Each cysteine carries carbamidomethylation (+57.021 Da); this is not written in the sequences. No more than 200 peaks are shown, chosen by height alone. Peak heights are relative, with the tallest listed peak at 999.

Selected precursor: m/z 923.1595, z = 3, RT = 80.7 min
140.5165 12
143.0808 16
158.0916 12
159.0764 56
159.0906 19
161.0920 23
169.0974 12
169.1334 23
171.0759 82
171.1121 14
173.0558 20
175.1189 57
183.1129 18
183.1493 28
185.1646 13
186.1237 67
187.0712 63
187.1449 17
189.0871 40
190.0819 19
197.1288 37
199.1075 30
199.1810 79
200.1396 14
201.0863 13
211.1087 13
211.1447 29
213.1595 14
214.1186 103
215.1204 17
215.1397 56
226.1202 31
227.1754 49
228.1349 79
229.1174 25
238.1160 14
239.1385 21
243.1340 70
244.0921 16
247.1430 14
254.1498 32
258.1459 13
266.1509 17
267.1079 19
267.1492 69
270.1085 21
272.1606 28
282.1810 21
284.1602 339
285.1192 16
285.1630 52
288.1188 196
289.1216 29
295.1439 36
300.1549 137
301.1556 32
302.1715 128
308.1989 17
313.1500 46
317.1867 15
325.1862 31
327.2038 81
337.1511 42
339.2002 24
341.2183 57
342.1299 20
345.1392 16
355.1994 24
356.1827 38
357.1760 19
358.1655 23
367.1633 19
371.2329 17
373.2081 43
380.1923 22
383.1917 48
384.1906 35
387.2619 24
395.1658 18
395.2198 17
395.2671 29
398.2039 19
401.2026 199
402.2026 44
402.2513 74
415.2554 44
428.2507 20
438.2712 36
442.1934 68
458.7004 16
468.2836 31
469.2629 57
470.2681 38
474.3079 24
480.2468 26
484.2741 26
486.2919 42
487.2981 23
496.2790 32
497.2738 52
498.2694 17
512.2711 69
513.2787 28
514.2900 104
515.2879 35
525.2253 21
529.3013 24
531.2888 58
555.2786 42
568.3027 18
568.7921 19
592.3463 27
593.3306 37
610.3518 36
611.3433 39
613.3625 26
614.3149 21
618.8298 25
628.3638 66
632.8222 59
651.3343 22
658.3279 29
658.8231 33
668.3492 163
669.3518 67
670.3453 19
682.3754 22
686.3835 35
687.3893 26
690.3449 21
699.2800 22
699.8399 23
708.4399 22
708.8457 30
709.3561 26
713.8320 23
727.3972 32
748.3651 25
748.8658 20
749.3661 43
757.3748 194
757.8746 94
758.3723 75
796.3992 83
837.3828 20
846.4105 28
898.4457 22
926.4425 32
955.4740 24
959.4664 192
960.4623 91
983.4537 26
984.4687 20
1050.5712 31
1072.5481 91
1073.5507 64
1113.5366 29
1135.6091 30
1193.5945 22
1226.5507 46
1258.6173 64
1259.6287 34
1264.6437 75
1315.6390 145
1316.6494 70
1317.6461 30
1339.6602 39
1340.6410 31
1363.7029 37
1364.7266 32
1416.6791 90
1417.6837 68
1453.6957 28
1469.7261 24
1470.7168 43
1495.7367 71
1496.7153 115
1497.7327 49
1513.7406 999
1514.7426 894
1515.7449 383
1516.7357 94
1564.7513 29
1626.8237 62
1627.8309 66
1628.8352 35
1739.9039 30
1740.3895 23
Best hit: STLINVLTGELIPTGGEIYQHENIR, probability 99%
Modifications: none
Theoretical neutral mass: 2766.4552 Da
Mass error: +0.5 ppm
Share of listed intensity explained: 73%
Bonds covered: 18 of 24
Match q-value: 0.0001
Neutral mass: 2766.457 Da
Residues whose order the peaks leave open: S1-T2, L7-E10, G16-E17, N23-I24
Matched peaks: y1 at 175.1189; y3 at 402.2513; y4 at 531.2888; y4^2+ at 266.1509; y5 at 668.3492; y6 at 796.3992; y7 at 959.4664; y8 at 1072.5481; y10 at 1258.6173; y11 at 1315.6390; y11^2+ at 658.3279; y12 at 1416.6791; y12^2+ at 708.8457; y13 at 1513.7406; y13^2+ at 757.3748; y14 at 1626.8237; y15 at 1739.9039; b2 at 189.0871; b3 at 302.1715; b4 at 415.2554; b5 at 529.3013; b6 at 628.3638; y1-NH3 at 158.0916; y4-H2O at 513.2787; y12-H2O^2+ at 699.8399; y13-H2O at 1495.7367; y13-NH3 at 1496.7153; y13-H2O^2+ at 748.3651; b2-H2O at 171.0759; b3-H2O at 284.1602; b5-NH3 at 512.2711; b6-H2O at 610.3518; b6-NH3 at 611.3433; a2 at 161.0920; a4 at 387.2619; int. TG at 159.0764; int. PT-CO at 171.1121; int. IP-CO at 183.1493; int. VL-CO at 185.1646; int. NV-CO at 186.1237; int. GE at 187.0712; int. TL-CO at 187.1449; int. TL-H2O at 197.1288; int. PT at 199.1075; int. LI-CO at 199.1810; int. IN-CO at 200.1396; int. IP at 211.1447; int. VL at 213.1595; int. NV at 214.1186; int. TL at 215.1397; int. LI at 227.1754; int. IN at 228.1349; int. EL at 243.1340; int. EN at 244.0921; int. LTG-H2O at 254.1498; int. HE at 267.1079; int. TGE-H2O at 270.1085; int. LTG at 272.1606; int. TGE at 288.1188; int. GEL at 300.1549; int. PTGG at 313.1500; int. INV at 327.2038; int. LIN at 341.2183; int. TGGE at 345.1392; int. ENI at 357.1760; int. QHE at 395.1658; int. LTGE at 401.2026; int. NVLT at 428.2507; int. PTGGE at 442.1934; int. PTGGEI at 555.2786; int. NV iso1 at 215.1204; b3-H2O iso1 at 285.1630; int. TGE iso1 at 289.1216; int. GEL iso1 at 301.1556; int. LTGE iso1 at 402.2026; y5 iso1 at 669.3518; y13-H2O^2+ iso1 at 748.8658; y13^2+ iso1 at 757.8746; y13^2+ iso2 at 758.3723; y7 iso1 at 960.4623; y8 iso1 at 1073.5507; y10 iso1 at 1259.6287; y11 iso1 at 1316.6494; y11 iso2 at 1317.6461; y12 iso1 at 1417.6837; y13 iso1 at 1514.7426; y13 iso2 at 1515.7449; y13 iso3 at 1516.7357; y14 iso1 at 1627.8309; y14 iso2 at 1628.8352

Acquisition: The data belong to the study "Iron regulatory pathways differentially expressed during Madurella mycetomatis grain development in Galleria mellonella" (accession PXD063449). The sample was prepared from Madurella mycetomatis. Experimental condition: strain: MM55; material: mycelia; treatment: iron limitation; time: 7 days; medium: iron-deplete yeast nitrogen base with glucose and glutamine, pH 6.5; extract: SDS lysate, FASP tryptic digest. Peptides were generated by digestion with trypsin. Recorded with HCD fragmentation (instrument: Q Exactive).